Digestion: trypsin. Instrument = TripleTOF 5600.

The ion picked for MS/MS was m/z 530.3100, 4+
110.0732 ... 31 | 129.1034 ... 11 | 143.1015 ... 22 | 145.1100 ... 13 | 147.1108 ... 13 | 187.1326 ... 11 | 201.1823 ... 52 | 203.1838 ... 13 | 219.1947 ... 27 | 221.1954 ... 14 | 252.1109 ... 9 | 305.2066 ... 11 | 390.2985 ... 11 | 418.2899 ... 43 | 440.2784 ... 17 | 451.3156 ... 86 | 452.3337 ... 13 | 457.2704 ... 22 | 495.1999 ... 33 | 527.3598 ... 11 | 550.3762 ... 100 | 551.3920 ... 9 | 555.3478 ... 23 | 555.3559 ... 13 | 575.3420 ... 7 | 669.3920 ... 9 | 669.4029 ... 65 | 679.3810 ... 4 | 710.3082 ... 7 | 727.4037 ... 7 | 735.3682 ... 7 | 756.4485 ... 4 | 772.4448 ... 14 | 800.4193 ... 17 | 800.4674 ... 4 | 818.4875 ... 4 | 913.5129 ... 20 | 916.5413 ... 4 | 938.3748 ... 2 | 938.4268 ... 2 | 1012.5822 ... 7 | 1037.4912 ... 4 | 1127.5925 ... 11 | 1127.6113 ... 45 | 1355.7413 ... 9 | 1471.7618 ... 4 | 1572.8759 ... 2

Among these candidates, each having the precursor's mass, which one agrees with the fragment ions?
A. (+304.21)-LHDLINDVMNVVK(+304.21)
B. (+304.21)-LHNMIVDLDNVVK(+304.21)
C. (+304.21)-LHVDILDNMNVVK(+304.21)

B, namely (+304.21)-LHNMIVDLDNVVK(+304.21). Matched fragment ions of the b and y series: 5 for A, 10 for B and 5 for C.

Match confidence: 0.99
Fragment matches: 451.3156 [y1]; 550.3762 [y2]; 418.2899 [b1]; 555.3559 [b2]; 669.4029 [b3]; 800.4193 [b4]; 913.5129 [b5]; 457.2704 [b5++]; 1012.5822 [b6]; 1127.6113 [b7]; 1355.7413 [b9]; 390.2985 [a1]; 527.3598 [a2]; 772.4448 [a4]; 110.0732 [imm. H]